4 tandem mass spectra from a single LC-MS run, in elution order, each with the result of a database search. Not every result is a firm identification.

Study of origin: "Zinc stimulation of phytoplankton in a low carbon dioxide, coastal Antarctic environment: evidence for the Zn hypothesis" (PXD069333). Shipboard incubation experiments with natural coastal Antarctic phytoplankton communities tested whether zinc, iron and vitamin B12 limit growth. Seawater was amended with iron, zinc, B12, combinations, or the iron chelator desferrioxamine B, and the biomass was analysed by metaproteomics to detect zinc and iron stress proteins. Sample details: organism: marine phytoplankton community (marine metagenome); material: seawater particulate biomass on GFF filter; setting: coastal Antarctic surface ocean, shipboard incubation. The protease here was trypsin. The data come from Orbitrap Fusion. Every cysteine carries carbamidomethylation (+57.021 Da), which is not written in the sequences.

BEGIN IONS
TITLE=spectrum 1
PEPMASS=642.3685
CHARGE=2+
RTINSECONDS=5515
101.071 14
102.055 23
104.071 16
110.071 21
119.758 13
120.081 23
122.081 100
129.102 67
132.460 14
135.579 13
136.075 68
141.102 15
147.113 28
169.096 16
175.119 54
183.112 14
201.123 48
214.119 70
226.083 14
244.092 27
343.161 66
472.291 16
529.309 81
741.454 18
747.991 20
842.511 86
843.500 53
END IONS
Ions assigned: none made
Interpretation: unassigned
Measured neutral mass: 1282.722 Da

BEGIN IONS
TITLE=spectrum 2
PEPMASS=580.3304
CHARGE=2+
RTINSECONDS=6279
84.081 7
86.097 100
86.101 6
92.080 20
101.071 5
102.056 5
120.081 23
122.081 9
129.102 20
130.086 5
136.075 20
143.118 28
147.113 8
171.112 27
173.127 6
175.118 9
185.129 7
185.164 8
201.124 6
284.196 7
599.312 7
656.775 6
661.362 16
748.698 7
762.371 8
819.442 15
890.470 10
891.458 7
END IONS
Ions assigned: none made
Interpretation: no peptide assigned
Measured neutral mass: 1158.646 Da

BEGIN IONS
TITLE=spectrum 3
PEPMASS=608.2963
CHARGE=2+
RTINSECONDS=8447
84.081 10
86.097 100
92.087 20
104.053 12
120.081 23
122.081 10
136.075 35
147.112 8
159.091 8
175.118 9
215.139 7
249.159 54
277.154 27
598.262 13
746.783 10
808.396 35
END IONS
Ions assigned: 84.081 [immonium K-NH3] | 86.097 [immonium L/I] | 104.053 [immonium M] | 136.075 [immonium Y] | 175.118 [y1] | 249.159 [a2] | 277.154 [b2] | 808.396 [y6]
Interpretation: IYMKEM[+15.9949]QTR
Reliability: 55%
Measured neutral mass: 1214.578 Da

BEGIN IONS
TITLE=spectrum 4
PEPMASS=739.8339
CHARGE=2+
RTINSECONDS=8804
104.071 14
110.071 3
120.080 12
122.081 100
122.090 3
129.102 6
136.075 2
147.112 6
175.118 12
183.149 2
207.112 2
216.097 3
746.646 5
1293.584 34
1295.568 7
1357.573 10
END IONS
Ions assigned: none made
Interpretation: unidentified
Measured neutral mass: 1477.653 Da